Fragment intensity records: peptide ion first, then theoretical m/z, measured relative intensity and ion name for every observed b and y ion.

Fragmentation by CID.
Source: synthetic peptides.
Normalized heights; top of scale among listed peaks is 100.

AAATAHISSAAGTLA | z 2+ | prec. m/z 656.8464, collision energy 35
203.139	6	y2
214.119	1	b3
304.187	4	y3
315.166	1	b4
318.677	1	b7++
361.208	8	y4
362.193	2	b8++
386.203	3	b5
432.245	11	y5
441.227	2	b10++
464.248	4	y10++
476.746	6	b11++
499.767	19	y11++
503.282	6	y6
505.257	7	b12++
523.262	16	b6
550.291	8	y12++
555.781	49	b13++
590.314	16	y7
612.323	100	b14++
621.328	70	y14++
636.346	18	b7
677.346	4	y8
723.378	10	b8
790.430	3	y9
810.410	6	b9
881.448	18	b10
927.489	2	y10
952.485	27	b11
998.527	2	y11
1009.506	8	b12
1099.574	1	y12
1110.554	25	b13
1170.611	1	y13

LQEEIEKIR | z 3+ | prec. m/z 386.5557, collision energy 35
175.119	1	y1
208.653	3	y3++
242.150	13	b2
273.174	1	y4++
288.203	2	y2
329.716	7	y5++
371.193	1	b3
394.237	3	y6++
416.298	3	y3
435.732	1	b7++
458.759	100	y7++
492.274	1	b8++
500.235	1	b4
522.788	54	y8++
545.341	3	y4
613.319	1	b5
658.425	1	y5
742.362	1	b6
787.467	1	y6
870.457	1	b7
916.510	1	y7

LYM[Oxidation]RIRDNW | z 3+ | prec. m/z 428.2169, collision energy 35
205.097	18	y1
277.155	13	b2
290.649	1	b4++
319.140	5	y2
347.191	1	b5++
424.190	1	b3
434.167	1	y3
482.755	27	b7++
503.748	90	y7++
539.777	93	b8++
580.291	1	b4
585.280	100	y8++
590.268	2	y4
693.375	1	b5
703.352	1	y5

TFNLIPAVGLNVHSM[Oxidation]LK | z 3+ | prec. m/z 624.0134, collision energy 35
204.120	1	y3++
249.123	9	b2
260.197	1	y2
316.165	1	y5++
363.166	4	b3
407.232	1	y3
422.721	1	y7++
476.250	10	b4
479.263	1	y8++
494.264	2	y4
507.774	1	y9++
557.308	1	y10++
589.334	15	b5
592.826	1	y11++
631.323	1	y5
641.353	48	y12++
688.888	1	b13++
697.895	34	y13++
730.392	1	y6
732.404	1	b14++
754.437	17	y14++
757.424	1	b7
811.458	100	y15++
844.435	1	y7
856.493	1	b8
862.464	1	b16++
884.993	1	y16++
913.514	1	b9
957.519	1	y8
1014.540	1	y9
1026.598	1	b10
1113.609	1	y10
1140.641	1	b11
1184.646	1	y11
1239.710	1	b12
1281.698	1	y12
1463.801	1	b14

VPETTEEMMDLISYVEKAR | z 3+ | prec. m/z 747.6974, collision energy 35
246.156	1	y2
252.150	1	y4++
301.685	2	y5++
326.171	3	b3
374.251	8	y3
383.216	2	y6++
427.219	11	b4
483.274	5	y8++
503.294	10	y4
528.266	2	b5
539.816	11	y9++
597.330	5	y10++
602.362	14	y5
657.309	5	b6
662.850	4	y11++
728.370	25	y12++
765.425	14	y6
786.352	4	b7
792.892	27	y13++
852.457	43	y7
857.413	26	y14++
907.937	40	y15++
917.392	5	b8
958.461	94	y16++
965.541	11	y8
998.468	2	b17++
1022.982	100	y17++
1033.987	1	b18++
1048.433	2	b9
1078.625	4	y9
1163.459	14	b10
1193.652	3	y10
1276.544	8	b11
1324.693	1	y11
1389.628	1	b12
1455.733	1	y12
1476.660	1	b13
1584.776	1	y13
1639.723	1	b14
1713.819	1	y14
1738.791	1	b15
1867.834	1	b16

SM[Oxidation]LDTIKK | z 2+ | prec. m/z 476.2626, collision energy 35
147.113	7	y1
235.075	21	b2
245.173	1	y4++
275.208	7	y2
348.159	9	b3
359.229	5	y6++
388.292	2	y3
403.210	1	b7++
432.747	15	y7++
463.186	13	b4
489.340	28	y4
564.233	4	b5
604.366	33	y5
677.317	14	b6
717.451	100	y6
805.412	3	b7
864.486	1	y7

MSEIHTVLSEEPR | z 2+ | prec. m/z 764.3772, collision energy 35
219.080	2	b2
272.172	41	y2
348.122	11	b3
350.160	1	b6++
399.694	2	b7++
401.214	21	y3
415.224	1	y7++
461.206	9	b4
499.752	1	b9++
530.257	11	y4
534.278	29	y9++
564.274	2	b10++
590.820	22	y10++
598.265	34	b5
617.289	73	y5
655.341	12	y11++
677.321	8	b12++
698.857	13	y12++
699.313	34	b6
730.373	76	y6
798.381	31	b7
829.441	51	y7
911.466	29	b8
930.489	100	y8
998.498	9	b9
1067.548	95	y9
1127.540	9	b10
1180.632	7	y10
1256.583	46	b11
1309.675	1	y11
1353.635	9	b12

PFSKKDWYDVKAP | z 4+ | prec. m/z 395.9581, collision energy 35
116.071	6	y1
158.105	1	y3++
187.108	10	y2
196.788	1	b5+++
207.639	5	y4++
235.131	2	b6+++
245.128	3	b2
265.153	5	y5++
294.679	2	b5++
297.157	4	b7+++
315.203	34	y3
332.160	4	b3
346.684	4	y6++
351.512	53	b8+++
374.526	27	y9+++
389.854	57	b9+++
414.271	55	y4
417.224	2	y10+++
422.877	9	b10+++
439.724	4	y7++
445.232	7	b7++
446.235	11	y11+++
460.255	8	b4
489.254	100	b12+++
495.258	25	y12+++
526.764	15	b8++
529.298	34	y5
561.285	2	y9++
584.277	57	b9++
588.350	1	b5
625.332	1	y10++
633.811	6	b10++
692.361	1	y6
697.859	7	b11++
703.377	1	b6
878.441	1	y7
889.457	1	b7
1167.547	1	b9

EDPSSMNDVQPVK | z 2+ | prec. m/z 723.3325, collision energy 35
245.077	1	b2
246.181	1	y2
342.130	1	b3
343.198	25	y6++
343.234	25	y3
429.162	1	b4
465.739	1	y8++
471.293	7	y4
509.255	1	y9++
516.194	1	b5
570.361	4	y5
601.298	100	y11++
647.234	4	b6
658.811	2	y12++
685.388	5	y6
761.277	2	b7
799.431	17	y7
876.304	2	b8
930.471	10	y8
975.372	5	b9
1017.503	7	y9
1103.431	16	b10
1104.535	4	y10
1200.484	1	b11
1201.588	4	y11
1299.552	5	b12
1316.615	1	y12

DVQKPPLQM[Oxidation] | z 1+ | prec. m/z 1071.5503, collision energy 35
343.161	1	b3
407.196	1	y3
471.256	1	b4
504.249	2	y4
568.309	3	b5
601.301	100	y5
665.362	6	b6
729.396	13	y6
778.446	6	b7
857.455	2	y7
906.504	26	b8
956.523	9	y8

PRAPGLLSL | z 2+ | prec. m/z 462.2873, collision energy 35
132.102	2	y1
219.134	54	y2
240.140	1	b5++
254.161	4	b2
296.682	2	b6++
325.198	8	b3
332.218	9	y3
353.224	27	b7++
396.740	84	b8++
413.761	1	y8++
422.251	1	b4
479.272	2	b5
502.324	1	y5
592.357	34	b6
599.376	7	y6
670.413	4	y7
705.441	100	b7
792.473	12	b8
826.515	1	y8

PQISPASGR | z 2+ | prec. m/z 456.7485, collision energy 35
175.119	1	y1
226.119	59	b2
232.140	1	y2
244.135	2	y5++
287.651	1	y6++
319.172	1	y3
339.203	27	b3
390.210	2	y4
408.222	8	y8++
426.235	13	b4
487.262	32	y5
523.287	1	b5
574.294	63	y6
594.325	1	b6
681.357	1	b7
687.378	100	y7
738.378	1	b8
815.437	6	y8